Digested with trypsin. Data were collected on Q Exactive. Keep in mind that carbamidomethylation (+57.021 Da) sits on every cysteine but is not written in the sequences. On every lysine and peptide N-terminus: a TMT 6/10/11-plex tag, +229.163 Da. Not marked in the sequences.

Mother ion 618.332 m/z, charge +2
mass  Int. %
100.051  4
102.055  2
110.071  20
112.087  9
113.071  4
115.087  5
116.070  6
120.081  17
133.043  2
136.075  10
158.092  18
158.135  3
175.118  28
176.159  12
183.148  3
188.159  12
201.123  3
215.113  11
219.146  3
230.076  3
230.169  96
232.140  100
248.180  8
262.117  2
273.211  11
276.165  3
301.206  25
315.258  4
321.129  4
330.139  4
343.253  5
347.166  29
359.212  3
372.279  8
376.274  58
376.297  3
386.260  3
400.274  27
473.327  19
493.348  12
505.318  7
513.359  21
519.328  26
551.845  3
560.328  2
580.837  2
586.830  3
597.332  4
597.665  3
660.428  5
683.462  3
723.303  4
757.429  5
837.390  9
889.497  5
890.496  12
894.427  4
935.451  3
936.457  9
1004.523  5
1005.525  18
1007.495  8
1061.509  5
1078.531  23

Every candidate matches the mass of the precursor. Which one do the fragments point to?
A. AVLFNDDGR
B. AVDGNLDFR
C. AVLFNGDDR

A (AVLFNDDGR). Matched b and y fragment ions: 11 for A, 4 for B and 7 for C.

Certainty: secure, 99%
Annotation:
112.087: imm. R-NH3
120.081: imm. F
158.092: y(1)-NH3
175.118: y(1)
215.113: y(2)-NH3
230.076: ND internal
230.169: cleaved tag
232.140: y(2)
262.117: FN internal
273.211: a(1)
301.206: b(1)
330.139: y(3)-NH3
347.166: y(3)
372.279: a(2)
400.274: b(2)
513.359: b(3)
660.428: b(4)
723.303: y(6)
889.497: b(6)
935.451: y(8)
1004.523: b(7)